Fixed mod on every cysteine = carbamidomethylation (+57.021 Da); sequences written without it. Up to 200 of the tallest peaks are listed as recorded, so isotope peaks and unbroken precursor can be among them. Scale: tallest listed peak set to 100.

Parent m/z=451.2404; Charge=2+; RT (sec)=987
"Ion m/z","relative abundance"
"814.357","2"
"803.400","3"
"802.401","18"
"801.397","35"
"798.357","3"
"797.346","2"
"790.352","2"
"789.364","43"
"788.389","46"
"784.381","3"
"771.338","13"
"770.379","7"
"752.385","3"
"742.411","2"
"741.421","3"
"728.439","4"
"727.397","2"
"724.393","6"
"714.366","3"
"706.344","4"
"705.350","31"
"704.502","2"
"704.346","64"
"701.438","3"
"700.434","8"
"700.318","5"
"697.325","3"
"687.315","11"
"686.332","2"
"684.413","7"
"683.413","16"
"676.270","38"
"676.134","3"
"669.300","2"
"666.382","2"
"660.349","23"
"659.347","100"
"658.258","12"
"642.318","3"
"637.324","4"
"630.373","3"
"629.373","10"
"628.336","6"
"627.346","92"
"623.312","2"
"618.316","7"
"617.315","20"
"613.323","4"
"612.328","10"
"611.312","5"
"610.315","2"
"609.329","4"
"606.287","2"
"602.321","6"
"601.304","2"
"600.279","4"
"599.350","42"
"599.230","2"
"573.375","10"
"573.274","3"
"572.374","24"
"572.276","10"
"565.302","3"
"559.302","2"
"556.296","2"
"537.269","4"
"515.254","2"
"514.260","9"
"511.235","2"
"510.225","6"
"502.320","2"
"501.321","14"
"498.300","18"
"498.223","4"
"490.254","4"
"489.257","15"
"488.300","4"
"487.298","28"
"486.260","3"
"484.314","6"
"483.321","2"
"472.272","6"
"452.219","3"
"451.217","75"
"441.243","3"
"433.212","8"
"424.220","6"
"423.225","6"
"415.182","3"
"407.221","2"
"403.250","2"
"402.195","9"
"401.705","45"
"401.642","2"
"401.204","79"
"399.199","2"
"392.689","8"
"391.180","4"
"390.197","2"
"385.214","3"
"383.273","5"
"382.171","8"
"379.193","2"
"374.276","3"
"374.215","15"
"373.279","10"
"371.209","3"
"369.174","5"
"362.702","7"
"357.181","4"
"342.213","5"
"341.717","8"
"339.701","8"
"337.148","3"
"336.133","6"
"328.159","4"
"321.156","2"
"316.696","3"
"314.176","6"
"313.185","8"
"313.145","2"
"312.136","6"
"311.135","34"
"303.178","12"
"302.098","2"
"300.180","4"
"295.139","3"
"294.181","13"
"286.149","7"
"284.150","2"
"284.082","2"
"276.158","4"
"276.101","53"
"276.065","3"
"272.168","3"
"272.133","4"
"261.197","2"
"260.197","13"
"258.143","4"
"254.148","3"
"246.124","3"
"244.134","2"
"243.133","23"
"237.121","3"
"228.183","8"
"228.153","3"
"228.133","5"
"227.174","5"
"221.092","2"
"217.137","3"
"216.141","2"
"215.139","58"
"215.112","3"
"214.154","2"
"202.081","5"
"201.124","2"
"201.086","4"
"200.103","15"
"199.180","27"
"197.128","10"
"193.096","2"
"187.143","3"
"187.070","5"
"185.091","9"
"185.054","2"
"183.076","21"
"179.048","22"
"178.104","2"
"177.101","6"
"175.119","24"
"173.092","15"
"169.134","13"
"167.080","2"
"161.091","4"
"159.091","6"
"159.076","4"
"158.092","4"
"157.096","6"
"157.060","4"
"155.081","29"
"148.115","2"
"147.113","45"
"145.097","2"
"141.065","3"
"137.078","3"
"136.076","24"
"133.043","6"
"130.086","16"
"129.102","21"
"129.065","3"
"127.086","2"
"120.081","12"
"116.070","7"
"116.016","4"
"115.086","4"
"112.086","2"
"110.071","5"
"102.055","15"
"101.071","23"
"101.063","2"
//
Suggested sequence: LEGDIAQR (prob. 0.99)
PTMs: none | Formula: C37H64N12O14 | Calculated mass: 900.4665 Da | Mass error: -0.3 ppm | Protein: Deoxyribonuclease-2-alpha (DNASE2, F7BNI3) | Protein positions: 179-186 | Taxon: Equus caballus | Measured neutral mass: 900.466 Da
Peak identities: Q immonium 101.07, E immonium 102.06, R-NH3 immonium 112.09, y1-NH3 158.09, y1 175.12, a2 215.14, a2 M+1 216.14, b2 243.13, b2 M+1 244.13, y2-NH3 286.15, internal-EGD 302.10, y2 303.18, internal-IAQ 313.19, y3 374.22, b4 415.18, y4 487.30, y4 M+1 488.30, y5 602.32, y6-NH3 642.32, y6 659.35, y6 M+1 660.35, y7-H2O 770.38, y7 788.39
Likely co-fragmented peptide: IIRDEPC/2 at m/z 451.72, with y1 179.05, b2 227.17, y2 276.10, b3 383.27, b4 498.30, b5 627.35, y5 676.27, b6 724.39

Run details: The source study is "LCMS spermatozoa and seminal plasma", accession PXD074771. Species: Equus caballus. Sample details: material: seminal plasma. The protein sample was treated with trypsin for digestion. Instrument = Q Exactive HF; fragmentation = HCD.